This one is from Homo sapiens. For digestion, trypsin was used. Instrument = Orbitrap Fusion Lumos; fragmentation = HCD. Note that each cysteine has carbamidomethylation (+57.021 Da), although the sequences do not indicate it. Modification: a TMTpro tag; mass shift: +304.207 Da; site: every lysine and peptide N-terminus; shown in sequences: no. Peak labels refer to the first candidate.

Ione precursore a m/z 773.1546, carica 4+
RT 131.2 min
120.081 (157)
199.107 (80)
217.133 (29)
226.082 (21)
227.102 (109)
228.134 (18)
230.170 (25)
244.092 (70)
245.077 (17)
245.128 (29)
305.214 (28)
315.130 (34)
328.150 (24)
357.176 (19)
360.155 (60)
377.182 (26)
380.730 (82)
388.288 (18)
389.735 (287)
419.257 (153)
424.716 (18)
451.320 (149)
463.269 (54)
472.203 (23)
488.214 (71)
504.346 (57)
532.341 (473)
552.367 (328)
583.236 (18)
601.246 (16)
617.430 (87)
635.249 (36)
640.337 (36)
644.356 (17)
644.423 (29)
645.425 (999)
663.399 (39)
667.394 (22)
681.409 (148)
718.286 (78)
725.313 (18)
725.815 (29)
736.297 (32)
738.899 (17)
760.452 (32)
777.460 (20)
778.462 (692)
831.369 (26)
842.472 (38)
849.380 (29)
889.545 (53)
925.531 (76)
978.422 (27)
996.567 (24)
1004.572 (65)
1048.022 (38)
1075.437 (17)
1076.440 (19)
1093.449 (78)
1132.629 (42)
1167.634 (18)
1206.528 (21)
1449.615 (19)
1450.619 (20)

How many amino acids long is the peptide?
It contains 21 residues.

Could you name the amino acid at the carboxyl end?
Lysine, i.e. K.

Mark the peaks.
| m/z | ion |
|---|---|
| 451.320 | y1 |
| 552.367 | y2 |
| 681.409 | y3 |
| 778.462 | y4 |
| 389.735 | y4(2+) |
| 925.531 | y5 |
| 463.269 | y5(2+) |
| 996.567 | y6 |
| 419.257 | b1 |
| 532.341 | b2 |
| 645.425 | b3 |
| 889.545 | b5 |
| 1004.572 | b6 |
| 1132.629 | b7 |
| 663.399 | y3-H2O |
| 760.452 | y4-H2O |
| 380.730 | y4-H2O(2+) |
| 504.346 | a2 |
| 617.430 | a3 |
| 199.107 | int. PE-CO |
| 217.133 | int. PF-CO |
| 227.102 | int. PE |
| 228.134 | int. LN |
| 244.092 | int. DQ |
| 245.077 | int. ED |
| 245.128 | int. PF |
| 315.130 | int. NEA |
| 328.150 | int. PET |
| 357.176 | int. LNE |
| 360.155 | int. PFD |
| 472.203 | int. EDLN |
| 488.214 | int. PFDQ |
| 635.249 | int. PFDQM[+15.9949] |
| 736.297 | int. PFDQM[+15.9949]T |
| 120.081 | Imm-F |
| 305.214 | tag ion |

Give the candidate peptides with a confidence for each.
NLIPFDQM[+15.9949]TIEDLNEAFPETK, firm

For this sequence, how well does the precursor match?
The m/z calculates to 773.1554, so the error is -1.0 ppm.